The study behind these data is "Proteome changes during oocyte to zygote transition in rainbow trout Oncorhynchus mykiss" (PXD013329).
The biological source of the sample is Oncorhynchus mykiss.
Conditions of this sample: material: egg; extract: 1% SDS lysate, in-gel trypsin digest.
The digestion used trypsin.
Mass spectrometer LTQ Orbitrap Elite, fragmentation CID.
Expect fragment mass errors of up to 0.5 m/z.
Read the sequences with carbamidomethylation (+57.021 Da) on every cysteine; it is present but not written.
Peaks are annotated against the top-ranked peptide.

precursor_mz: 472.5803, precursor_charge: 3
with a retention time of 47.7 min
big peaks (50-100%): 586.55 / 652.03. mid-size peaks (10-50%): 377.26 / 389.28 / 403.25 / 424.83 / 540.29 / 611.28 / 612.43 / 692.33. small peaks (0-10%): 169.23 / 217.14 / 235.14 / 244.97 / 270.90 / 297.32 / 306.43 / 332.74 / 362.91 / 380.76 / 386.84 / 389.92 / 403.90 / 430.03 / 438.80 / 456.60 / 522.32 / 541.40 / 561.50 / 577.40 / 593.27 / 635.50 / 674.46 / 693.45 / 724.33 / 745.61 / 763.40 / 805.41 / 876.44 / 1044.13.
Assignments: 377.26 is y3, 540.29 is y4, 611.28 is y5, 724.33 is y6, 362.91 is y6++, 586.55 is y10++, 652.03 is y11++, 692.33 is b6, 805.41 is b7, 403.25 is b7++, 876.44 is b8, 438.80 is b8++, 593.27 is y5-H2O, 763.40 is y7-H2O, 577.40 is y10-H2O++, 217.14 is a2, 541.40 is y4 isotope, 612.43 is y5 isotope, 693.45 is b6 isotope
Putative peptide: IMKDFGLAYTEK
Match confidence: confident, 99%
Matched intensity: 74%; Cleavages seen: 6 of 11; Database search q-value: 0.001; Measured neutral mass: 1414.719 Da